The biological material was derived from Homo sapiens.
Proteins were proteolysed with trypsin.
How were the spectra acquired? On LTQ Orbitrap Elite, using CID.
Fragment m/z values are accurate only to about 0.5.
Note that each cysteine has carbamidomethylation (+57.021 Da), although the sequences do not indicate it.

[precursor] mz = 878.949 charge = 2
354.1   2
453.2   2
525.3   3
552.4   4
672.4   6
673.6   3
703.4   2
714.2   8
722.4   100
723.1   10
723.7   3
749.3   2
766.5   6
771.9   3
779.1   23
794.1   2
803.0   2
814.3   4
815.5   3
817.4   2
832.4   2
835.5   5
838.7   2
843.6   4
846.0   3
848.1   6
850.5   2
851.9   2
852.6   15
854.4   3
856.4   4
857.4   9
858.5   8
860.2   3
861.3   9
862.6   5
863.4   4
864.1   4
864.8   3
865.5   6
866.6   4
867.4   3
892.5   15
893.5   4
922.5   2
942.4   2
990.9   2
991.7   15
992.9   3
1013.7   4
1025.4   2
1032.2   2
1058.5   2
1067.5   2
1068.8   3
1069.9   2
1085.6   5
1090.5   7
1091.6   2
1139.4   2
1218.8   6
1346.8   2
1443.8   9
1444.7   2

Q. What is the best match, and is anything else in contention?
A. AEIPQQVVGYFNTYK
Estimated confidence: 0.99

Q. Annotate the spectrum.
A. 722.4 [y12^2+], 779.1 [y13^2+], 991.7 [y8], 892.5 [y7], 1443.8 [y12], 1090.5 [y9], 865.5 [b8], 1218.8 [y10], 766.5 [b7], 672.4 [y5], 1085.6 [b10], 835.5 [y6], 866.6 [b8 iso1], 893.5 [y7 iso1], 843.6 [y14^2+], 992.9 [y8 iso1], 525.3 [y4], 1091.6 [y9 iso1], 922.5 [b9], 1444.7 [y12 iso1], 1067.5 [b10-H2O], 817.4 [y6-H2O]

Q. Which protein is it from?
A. Copine-3 (CPNE3, O75131), residues 509 to 523.

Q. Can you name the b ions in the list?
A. b7, b8, b9 and b10.

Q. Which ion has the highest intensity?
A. The m/z 722.4 peak is y12^2+, meaning the last 12 residues (PQQVVGYFNTYK), charge 2+.

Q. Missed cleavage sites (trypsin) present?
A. None present.